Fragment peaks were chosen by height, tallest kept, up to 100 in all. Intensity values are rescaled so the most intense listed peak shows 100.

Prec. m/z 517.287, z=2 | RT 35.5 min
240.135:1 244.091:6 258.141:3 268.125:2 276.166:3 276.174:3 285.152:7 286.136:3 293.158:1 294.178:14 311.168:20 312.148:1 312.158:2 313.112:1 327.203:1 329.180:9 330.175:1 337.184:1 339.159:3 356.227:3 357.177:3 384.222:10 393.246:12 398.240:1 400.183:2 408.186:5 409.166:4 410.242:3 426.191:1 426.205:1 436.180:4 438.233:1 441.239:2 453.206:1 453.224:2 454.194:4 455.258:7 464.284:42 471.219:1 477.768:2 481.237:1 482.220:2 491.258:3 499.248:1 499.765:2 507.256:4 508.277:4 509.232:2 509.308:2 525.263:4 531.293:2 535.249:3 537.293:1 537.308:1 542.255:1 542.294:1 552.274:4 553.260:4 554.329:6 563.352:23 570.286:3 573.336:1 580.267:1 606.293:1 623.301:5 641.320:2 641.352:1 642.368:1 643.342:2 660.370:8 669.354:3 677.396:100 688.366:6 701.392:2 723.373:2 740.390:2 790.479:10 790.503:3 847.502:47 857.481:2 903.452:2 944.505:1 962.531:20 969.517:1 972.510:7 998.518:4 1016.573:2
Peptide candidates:
#1 ADGLNVAVFK, very high, 99%
Modified residues: none; Matched intensity: 67%; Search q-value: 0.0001; From protein: DUF3576 domain-containing protein (CCNA_03864, A0A0H3CEJ8); Location: 126-135; Neutral mass: 1032.559 Da; Order not shown by the fragments: F9-K10
Ions assigned: 244.091: b3; 294.178: y2; 327.203: int. LNV; 329.180: a4; 357.177: b4; 384.222: int. GLNV; 393.246: y3; 398.240: int. LNVA; 400.183: int. DGLN; 453.206: b5-H2O; 454.194: b5-NH3; 464.284: y4; 471.219: b5; 508.277: parent-H2O^2; 542.294: a6; 552.274: b6-H2O; 553.260: b6-NH3; 563.352: y5; 570.286: b6; 641.320: b7; 660.370: y6-NH3; 677.396: y6; 723.373: b8-NH3; 740.390: b8; 790.479: y7; 847.502: y8; 944.505: y9-H2O; 962.531: y9

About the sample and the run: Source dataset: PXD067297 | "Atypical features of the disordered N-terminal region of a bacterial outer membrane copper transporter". The specimen is from Caulobacter vibrioides NA1000. Recorded for this sample: strain: NA1000; medium: PYE. Protein cleavage by trypsin. The instrument was timsTOF Pro.